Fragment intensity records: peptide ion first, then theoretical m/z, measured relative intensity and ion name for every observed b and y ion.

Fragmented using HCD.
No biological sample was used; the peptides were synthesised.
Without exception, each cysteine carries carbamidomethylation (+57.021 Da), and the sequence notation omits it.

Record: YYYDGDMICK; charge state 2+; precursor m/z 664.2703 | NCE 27
147.113 3 y1
307.143 21 y2
327.134 32 b2
420.228 6 y3
490.197 2 b3
501.207 2 y8 2+
551.268 8 y4
582.739 1 y9 2+
605.224 1 b4
666.295 2 y5
723.316 21 y6
838.343 33 y7
1001.407 100 y8
1164.470 14 y9

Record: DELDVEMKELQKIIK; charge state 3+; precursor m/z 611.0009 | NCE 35
147.113 21 y1
245.077 100 b2
260.197 28 y2
358.161 8 b3
371.763 2 y6 2+
373.281 10 y3
473.188 7 b4
500.332 8 y8 2+
501.376 8 y4
565.852 22 y9 2+
572.256 1 b5
629.434 8 y5
630.373 20 y10 2+
679.907 40 y11 2+
737.421 67 y12 2+
742.519 10 y6
793.963 75 y13 2+
858.484 3 y14 2+
871.561 21 y7
999.656 13 y8
1130.697 9 y9
1259.739 4 y10

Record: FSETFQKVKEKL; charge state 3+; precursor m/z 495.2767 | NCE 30
132.102 14 y1
235.108 16 b2
260.197 12 y2
372.753 1 y6 2+
389.239 6 y3
436.782 3 y7 2+
465.198 2 b4
484.248 1 b8 2+
510.316 11 y8 2+
517.334 11 y4
560.840 28 y9 2+
625.361 39 y10 2+
668.877 100 y11 2+
676.864 5 b11 2+
744.498 9 y6
872.556 4 y7
1019.625 3 y8
1120.672 2 y9

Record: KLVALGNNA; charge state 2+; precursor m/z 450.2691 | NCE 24
204.098 20 y2
242.186 41 b2
341.255 60 b3
348.724 5 b7 2+
375.162 19 y4
405.745 18 b8 2+
412.292 33 b4
488.246 14 y5
525.376 100 b5
582.397 19 b6
696.440 40 b7
810.483 19 b8

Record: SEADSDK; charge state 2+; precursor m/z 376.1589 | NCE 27
147.113 24 y1
217.082 36 b2
262.140 9 y2
349.172 29 y3
464.199 18 y4
535.236 100 y5
664.278 11 y6